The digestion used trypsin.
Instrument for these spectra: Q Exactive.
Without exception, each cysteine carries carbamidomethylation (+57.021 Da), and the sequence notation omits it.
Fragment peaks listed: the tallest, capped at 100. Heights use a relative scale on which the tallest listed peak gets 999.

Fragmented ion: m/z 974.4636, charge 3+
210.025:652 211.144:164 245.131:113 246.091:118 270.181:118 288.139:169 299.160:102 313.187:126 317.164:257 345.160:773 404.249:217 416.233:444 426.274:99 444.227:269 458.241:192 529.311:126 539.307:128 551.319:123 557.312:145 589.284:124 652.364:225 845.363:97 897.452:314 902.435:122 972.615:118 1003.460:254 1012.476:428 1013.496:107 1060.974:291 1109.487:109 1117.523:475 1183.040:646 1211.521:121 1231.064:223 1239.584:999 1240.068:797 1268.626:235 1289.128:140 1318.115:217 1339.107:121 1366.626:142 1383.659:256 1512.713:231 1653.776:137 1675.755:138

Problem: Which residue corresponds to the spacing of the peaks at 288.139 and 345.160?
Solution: Spacing 57.021 -> glycine (G), residue mass 57.021.

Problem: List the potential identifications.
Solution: VGMGVLMLDSDKYEDQKDNMTFGSIK
Match confidence: 0.99
Could also be: -

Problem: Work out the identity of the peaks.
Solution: 404.249 [y_4], 551.319 [y_5], 652.364 [y_6], 897.452 [y_8], 1012.476 [y_9], 1268.626 [y_11], 1383.659 [y_12], 1512.713 [y_13], 1675.755 [y_14], 902.435 [y_15++], 1003.460 [y_17++], 1060.974 [y_18++], 1117.523 [y_19++], 1183.040 [y_20++], 1239.584 [y_21++], 1289.128 [y_22++], 288.139 [b_3], 345.160 [b_4], 444.227 [b_5], 557.312 [b_6], 1653.776 [b_15], 1366.626 [y_12-NH3], 1231.064 [y_21-NH3++], 539.307 [b_6-H2O], 317.164 [a_4], 416.233 [a_5], 245.131 [int(LM)], 246.091 [int(NM)], 270.181 [int(GVL)]

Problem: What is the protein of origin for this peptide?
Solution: Uncharacterized protein (ECC02_003637, A0A7J6YBB4, Trypanosoma cruzi), residues 741 to 766 (not unique: other genes encoding it, 1).

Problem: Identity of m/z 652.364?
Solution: You are looking at y_6 at m/z 652.364, which corresponds to the last 6 residues (TFGSIK), charge 1+.